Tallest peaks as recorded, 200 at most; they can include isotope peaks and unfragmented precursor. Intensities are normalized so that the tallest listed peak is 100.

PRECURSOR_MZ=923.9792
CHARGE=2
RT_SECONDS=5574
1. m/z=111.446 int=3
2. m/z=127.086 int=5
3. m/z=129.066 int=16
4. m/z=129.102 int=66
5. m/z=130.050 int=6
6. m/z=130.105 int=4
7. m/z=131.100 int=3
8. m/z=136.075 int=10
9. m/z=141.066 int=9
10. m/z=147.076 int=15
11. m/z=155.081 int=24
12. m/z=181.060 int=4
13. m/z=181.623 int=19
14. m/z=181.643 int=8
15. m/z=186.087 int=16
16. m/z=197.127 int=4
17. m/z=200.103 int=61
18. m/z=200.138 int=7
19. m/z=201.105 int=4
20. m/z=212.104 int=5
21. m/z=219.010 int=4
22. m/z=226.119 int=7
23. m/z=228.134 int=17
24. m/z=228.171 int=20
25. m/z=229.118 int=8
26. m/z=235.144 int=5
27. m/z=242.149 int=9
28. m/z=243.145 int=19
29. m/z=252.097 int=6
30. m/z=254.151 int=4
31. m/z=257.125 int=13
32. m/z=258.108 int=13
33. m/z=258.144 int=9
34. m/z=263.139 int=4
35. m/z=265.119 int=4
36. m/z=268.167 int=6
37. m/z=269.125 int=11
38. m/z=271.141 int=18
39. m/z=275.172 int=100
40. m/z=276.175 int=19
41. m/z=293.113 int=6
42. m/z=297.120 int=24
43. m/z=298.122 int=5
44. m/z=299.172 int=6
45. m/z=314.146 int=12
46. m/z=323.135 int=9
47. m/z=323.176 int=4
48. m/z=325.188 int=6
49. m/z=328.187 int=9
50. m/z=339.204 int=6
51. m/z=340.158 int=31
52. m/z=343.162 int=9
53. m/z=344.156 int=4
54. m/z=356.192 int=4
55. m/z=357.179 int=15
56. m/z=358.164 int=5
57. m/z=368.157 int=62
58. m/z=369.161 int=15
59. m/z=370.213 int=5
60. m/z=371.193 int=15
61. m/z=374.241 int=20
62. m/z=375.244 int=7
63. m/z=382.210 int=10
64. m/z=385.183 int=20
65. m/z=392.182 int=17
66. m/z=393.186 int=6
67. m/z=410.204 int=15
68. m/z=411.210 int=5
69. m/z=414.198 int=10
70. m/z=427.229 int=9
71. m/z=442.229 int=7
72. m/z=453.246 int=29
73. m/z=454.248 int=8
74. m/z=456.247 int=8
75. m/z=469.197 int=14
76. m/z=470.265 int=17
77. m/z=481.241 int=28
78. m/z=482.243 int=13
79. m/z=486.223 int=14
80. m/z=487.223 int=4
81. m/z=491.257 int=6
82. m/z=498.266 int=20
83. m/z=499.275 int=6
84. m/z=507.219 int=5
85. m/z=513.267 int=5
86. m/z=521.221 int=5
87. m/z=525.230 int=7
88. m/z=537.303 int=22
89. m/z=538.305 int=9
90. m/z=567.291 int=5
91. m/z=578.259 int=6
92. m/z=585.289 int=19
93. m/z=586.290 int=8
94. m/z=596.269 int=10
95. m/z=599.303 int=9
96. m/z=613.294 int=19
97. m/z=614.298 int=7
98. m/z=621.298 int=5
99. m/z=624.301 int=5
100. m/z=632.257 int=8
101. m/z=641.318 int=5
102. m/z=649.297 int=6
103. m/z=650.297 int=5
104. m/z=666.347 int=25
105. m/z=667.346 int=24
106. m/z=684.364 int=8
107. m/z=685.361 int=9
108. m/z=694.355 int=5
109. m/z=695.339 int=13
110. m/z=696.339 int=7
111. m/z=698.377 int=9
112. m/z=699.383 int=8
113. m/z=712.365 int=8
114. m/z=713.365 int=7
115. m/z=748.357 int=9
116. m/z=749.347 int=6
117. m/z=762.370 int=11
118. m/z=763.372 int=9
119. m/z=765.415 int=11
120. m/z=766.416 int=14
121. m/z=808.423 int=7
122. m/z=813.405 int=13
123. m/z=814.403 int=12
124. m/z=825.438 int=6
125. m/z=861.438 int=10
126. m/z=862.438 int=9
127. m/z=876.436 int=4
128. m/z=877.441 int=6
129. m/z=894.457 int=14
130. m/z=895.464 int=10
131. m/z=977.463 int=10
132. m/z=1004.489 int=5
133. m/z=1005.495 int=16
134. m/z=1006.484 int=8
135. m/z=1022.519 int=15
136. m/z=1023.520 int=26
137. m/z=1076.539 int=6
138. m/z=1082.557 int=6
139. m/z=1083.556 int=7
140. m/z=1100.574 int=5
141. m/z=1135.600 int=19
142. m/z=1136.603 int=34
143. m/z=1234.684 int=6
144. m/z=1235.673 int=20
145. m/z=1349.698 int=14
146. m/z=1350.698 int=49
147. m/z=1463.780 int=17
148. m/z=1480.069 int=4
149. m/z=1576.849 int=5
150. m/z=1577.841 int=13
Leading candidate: AGAANLDVIQEVEYVKQ - 99%
Modifications: none
Monoisotopic mass: 1845.9472 Da
Error: -1.8 ppm
Explained intensity: 48%
Precursor neutral mass: 1845.944 Da
Peptide ends: one end was not made by the enzyme
Assignments:
- 147.076: y1
- 275.172: y2
- 374.241: y3
- 537.303: y4
- 666.347: y5
- 765.415: y6
- 894.457: y7
- 1022.519: y8
- 1135.600: y9
- 1349.698: y11
- 129.066: b2
- 200.103: b3
- 271.141: b4
- 385.183: b5
- 498.266: b6
- 613.294: b7
- 712.365: b8
- 825.438: b9
- 1082.557: b11
- 130.050: y1-NH3
- 258.144: y2-NH3
- 1005.495: y8-NH3
- 368.157: b5-NH3
- 481.241: b6-NH3
- 596.269: b7-NH3
- 694.355: b8-H2O
- 695.339: b8-NH3
- 808.423: b9-NH3
- 243.145: a4
- 684.364: a8
- 257.125: internal AAN
- 299.172: internal ANL
- 314.146: internal GAAN
- 328.187: internal LDV
- 343.162: internal NLD
- 357.179: internal QEV
- 358.164: internal EVE
- 371.193: internal IQE
- 392.182: internal VEY
- 414.198: internal ANLD
- 442.229: internal NLDV
- 456.247: internal DVIQ
- 470.265: internal VIQE
- 486.223: internal QEVE
- 521.221: internal EVEY
- 136.075: imm(Y)
- 201.105: b3 isotope
- 276.175: y2 isotope
- 369.161: b5-NH3 isotope
- 375.244: y3 isotope
- 393.186: internal VEY isotope
- 482.243: b6-NH3 isotope
- 487.223: internal QEVE isotope
- 538.305: y4 isotope
- 614.298: b7 isotope
- 696.339: b8-NH3 isotope
- 713.365: b8 isotope
- 895.464: y7 isotope
- 1083.556: b11 isotope

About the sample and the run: The sample originates from Arabidopsis thaliana. Conditions of this sample: genotype: DCS2 overexpression (YFP tag); treatment: immunoprecipitation bait DCS2 (YFP tag). enzyme=trypsin. Fragment spectra were generated by HCD and measured on Orbitrap Fusion.